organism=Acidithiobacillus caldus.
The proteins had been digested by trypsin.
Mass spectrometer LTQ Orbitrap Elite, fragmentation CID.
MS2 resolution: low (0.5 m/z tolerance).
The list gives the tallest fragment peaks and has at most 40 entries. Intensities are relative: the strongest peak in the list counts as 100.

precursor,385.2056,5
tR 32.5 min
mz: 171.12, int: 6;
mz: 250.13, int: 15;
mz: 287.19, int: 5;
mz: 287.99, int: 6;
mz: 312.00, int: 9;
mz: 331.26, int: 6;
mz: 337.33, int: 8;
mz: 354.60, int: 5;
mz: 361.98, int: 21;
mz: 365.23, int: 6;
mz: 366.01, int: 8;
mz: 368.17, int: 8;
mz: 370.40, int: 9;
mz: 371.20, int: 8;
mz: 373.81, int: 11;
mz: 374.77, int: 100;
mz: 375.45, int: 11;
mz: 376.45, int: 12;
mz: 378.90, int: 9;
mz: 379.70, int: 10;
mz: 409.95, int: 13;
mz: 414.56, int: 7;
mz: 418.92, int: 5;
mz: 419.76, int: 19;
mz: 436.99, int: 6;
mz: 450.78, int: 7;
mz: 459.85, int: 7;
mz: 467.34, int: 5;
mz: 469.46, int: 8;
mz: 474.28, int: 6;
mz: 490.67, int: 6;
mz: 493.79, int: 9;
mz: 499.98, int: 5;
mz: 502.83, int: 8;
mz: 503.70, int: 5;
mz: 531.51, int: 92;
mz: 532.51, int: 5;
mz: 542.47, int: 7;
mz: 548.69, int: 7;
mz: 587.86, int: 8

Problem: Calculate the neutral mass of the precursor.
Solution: Subtract 1.00728 from the m/z and multiply the result by 5: 1920.992 Da.

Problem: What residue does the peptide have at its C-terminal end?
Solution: R = arginine.

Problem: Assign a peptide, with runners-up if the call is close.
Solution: MHPSKPSAPAGISAESAKR
Match confidence: fairly confident

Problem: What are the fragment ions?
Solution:
312.00,b9+++
366.01,b3
374.77,y7++
459.85,y9++
467.34,b9++
493.79,b10-H2O++
502.83,b10++
531.51,b11++
587.86,b12++

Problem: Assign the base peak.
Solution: m/z 374.77 is labelled y7++, which refers to the last 7 residues (SAESAKR), charge 2+.

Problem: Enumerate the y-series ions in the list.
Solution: y7 and y9.

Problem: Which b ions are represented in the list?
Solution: b3, b9, b10, b11 and b12.

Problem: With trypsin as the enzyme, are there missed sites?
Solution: 1 altogether: after K18.